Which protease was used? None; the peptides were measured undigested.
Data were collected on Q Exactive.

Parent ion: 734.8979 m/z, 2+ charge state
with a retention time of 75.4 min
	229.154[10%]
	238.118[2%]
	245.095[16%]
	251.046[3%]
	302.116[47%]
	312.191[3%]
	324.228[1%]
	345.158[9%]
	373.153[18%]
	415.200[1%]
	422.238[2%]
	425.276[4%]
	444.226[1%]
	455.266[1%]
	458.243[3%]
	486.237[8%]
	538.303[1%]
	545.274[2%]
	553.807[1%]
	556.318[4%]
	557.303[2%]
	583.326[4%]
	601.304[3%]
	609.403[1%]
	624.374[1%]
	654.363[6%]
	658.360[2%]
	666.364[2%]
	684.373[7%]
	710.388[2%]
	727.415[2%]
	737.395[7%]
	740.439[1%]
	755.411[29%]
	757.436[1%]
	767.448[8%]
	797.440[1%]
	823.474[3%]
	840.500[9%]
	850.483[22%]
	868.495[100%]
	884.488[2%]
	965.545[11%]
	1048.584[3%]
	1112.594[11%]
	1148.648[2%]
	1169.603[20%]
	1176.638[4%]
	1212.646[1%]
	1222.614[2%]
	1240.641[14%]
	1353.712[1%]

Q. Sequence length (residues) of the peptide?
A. The peptide is 14 residues long.

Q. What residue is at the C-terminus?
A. Proline (P).

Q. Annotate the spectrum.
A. 229.154 [y2], 601.304 [y6], 312.191 [b3], 425.276 [b4], 556.318 [b5], 684.373 [b6], 755.411 [b7], 868.495 [b8], 965.545 [b9], 1169.603 [b11], 1240.641 [b12], 538.303 [b5-H2O], 666.364 [b6-H2O], 737.395 [b7-H2O], 850.483 [b8-H2O], 1048.584 [b10-CH4SO], 1176.638 [b12-CH4SO], 727.415 [a7], 840.500 [a8], 1212.646 [a12], 245.095 [int(PM[Oxidation])], 302.116 [int(PM[Oxidation]G)], 324.228 [int(PLL)], 373.153 [int(PM[Oxidation]GA)], 415.200 [int(LPM[Oxidation]G)], 444.226 [int(LMQA)], 455.266 [int(PLLM)], 486.237 [int(PM[Oxidation]GAL)], 583.326 [int(PLLMQ)], 654.363 [int(PLLMQA)]

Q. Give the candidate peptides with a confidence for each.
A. TPLLMQALPM[Oxidation]GALP
Confidence: confident

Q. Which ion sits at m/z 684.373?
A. At m/z 684.373: b6, corresponding to the first 6 residues (TPLLMQ), charge 1+.

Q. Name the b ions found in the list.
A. b3, b4, b5, b6, b7, b8, b9, b11 and b12.

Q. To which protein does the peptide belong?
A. HLA class II histocompatibility antigen gamma chain (CD74, P04233), residues 111 to 124.

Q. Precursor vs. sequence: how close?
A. With a calculated m/z of 734.8987, the error comes to -1.2 ppm.